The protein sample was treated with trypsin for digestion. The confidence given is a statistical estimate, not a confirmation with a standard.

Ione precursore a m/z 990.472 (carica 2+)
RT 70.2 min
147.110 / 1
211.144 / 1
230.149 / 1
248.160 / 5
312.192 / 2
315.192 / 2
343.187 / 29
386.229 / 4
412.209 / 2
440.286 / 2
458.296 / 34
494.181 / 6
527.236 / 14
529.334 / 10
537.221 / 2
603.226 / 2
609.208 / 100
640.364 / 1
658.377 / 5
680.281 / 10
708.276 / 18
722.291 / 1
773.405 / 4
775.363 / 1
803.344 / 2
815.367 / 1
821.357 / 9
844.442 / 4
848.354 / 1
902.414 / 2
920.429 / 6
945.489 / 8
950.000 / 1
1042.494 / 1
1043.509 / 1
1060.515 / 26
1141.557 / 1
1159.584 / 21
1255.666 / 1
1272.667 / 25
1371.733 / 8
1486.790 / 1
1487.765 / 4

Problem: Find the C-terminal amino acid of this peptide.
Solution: Lysine (K).

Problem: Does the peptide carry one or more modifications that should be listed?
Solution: Yes. To be listed: trioxidation on C3.

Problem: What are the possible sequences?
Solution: RWC[Trioxidation]DVLVDTADEAPLTK - 0.90

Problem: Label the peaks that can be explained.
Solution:
609.208  b4
458.296  y4
343.187  b2
1060.515  y10
1272.667  y12
1159.584  y11
708.276  b5
680.281  a5
529.334  y5
821.357  b6
1371.733  y13
945.489  y9
494.181  b3
920.429  b7
248.160  y2
658.377  y6
773.405  y7
844.442  y8
312.192  PLT internal
315.192  a2
440.286  y4-18
803.344  b6-18
902.414  b7-18
230.149  y2-18
640.364  y6-18
211.144  PL internal
147.110  y1

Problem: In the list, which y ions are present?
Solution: y1, y2, y4, y5, y6, y7, y8, y9, y10, y11, y12 and y13.

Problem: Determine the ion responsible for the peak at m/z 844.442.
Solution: The identity of the m/z 844.442 peak is y8: the last 8 residues (ADEAPLTK), charge 1+.

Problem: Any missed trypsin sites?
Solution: Yes, 1; the enzyme did not cut after R1.

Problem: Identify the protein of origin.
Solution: Fruit body lectin homologue (tap1, Q50IV4), residues 75 to 91.